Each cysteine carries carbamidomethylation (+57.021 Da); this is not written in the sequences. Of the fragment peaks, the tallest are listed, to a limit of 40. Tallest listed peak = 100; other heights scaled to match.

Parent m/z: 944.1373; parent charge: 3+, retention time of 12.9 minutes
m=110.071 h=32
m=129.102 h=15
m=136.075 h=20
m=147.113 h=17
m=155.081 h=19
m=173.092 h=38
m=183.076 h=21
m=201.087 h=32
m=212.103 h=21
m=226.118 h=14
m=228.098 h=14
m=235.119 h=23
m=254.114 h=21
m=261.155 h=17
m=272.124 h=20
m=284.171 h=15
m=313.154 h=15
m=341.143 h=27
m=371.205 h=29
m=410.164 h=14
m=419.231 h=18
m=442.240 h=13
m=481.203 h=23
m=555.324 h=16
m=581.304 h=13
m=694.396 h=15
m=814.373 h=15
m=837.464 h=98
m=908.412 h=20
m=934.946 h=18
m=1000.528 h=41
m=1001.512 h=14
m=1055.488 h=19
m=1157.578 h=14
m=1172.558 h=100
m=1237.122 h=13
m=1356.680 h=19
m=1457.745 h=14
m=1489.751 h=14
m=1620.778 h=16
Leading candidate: EAASSALSSLGHVYTAIGDYPNALASHK
Posterior probability: 0.99
Runners-up: none in contention
Elemental formula: C124H192N34O42; Precursor error: -1.2 ppm; Matched intensity: 70%; Cleavages seen: 14 of 27; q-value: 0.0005; Precursor neutral mass: 2829.390 Da; Order not fixed by the main ion series: E1-A2, S4-A6, L7-V13, A16-I17, G18-D19, P21-A23
Ion assignments: 1172.558: y11+ | 837.464: y8+ | 1000.528: y9+ | 173.092: a2+ | 201.087: b2+ | 110.071: imm(H) | 371.205: y3+ | 341.143: b4-H2O+ | 254.114: b3-H2O+ | 212.103: internal-PN | 183.076: b2-H2O+ | 272.124: b3+ | 136.075: imm(Y) | 1356.680: y13+ | 419.231: y8++ | 147.113: y1+ | 555.324: y5+ | 1620.778: y15+ | 284.171: y2+ | 129.102: y1-H2O+ | 1457.745: y14+ | 1157.578: y22++ | 442.240: y4+

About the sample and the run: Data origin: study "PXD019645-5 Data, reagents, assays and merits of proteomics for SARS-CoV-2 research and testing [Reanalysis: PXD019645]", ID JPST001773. Cell lysate digested and fractionated offline (about 48 fractions); fractions analysed by LC-MS/MS on an Orbitrap Fusion Lumos, processed with MaxQuant. Proteins were proteolysed with trypsin. Run on Orbitrap Fusion Lumos.